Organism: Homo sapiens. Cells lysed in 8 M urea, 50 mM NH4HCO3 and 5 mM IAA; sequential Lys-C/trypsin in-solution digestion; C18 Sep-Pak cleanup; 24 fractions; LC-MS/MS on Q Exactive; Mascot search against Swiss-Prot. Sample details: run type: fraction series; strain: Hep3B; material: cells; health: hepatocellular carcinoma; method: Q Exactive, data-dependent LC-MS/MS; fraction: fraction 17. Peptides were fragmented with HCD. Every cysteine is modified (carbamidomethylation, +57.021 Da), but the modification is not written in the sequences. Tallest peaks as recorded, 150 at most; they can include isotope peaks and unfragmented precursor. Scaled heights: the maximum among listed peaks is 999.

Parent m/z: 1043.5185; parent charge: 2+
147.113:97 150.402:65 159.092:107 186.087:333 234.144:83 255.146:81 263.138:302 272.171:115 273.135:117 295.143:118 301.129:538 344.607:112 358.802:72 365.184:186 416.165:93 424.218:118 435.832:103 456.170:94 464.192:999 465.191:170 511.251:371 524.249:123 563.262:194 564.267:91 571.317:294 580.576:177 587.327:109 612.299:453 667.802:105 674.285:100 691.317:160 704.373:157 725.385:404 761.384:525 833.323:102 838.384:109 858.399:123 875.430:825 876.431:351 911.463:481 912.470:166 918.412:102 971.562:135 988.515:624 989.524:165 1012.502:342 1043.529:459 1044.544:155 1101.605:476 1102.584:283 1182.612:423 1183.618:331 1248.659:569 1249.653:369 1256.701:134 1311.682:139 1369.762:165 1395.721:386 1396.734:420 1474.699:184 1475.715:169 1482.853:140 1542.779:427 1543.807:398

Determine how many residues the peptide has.
A total of 19 residues.

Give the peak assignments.
y1 = 147.113; y2 = 234.144; y3 = 365.184; y6 = 704.373; y7 = 761.384; y8 = 875.430; y9 = 988.515; y10 = 1101.605; y11 = 1248.659; y12 = 1395.721; y13 = 1542.779; b2 = 186.087; b7 = 691.317; b8 = 838.384; y8-17 = 858.399; b5-17 = 456.170; b7-17 = 674.285; y8 isotope = 876.431; y9 isotope = 989.524; y11 isotope = 1249.653; y12 isotope = 1396.734

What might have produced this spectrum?
ANETGAFFFLINGPEIMSK
Match confidence: 0.99

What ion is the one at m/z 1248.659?
At m/z 1248.659 the ion is y11, which denotes the last 11 residues (FLINGPEIMSK), charge 1+.

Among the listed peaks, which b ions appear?
b2, b7 and b8.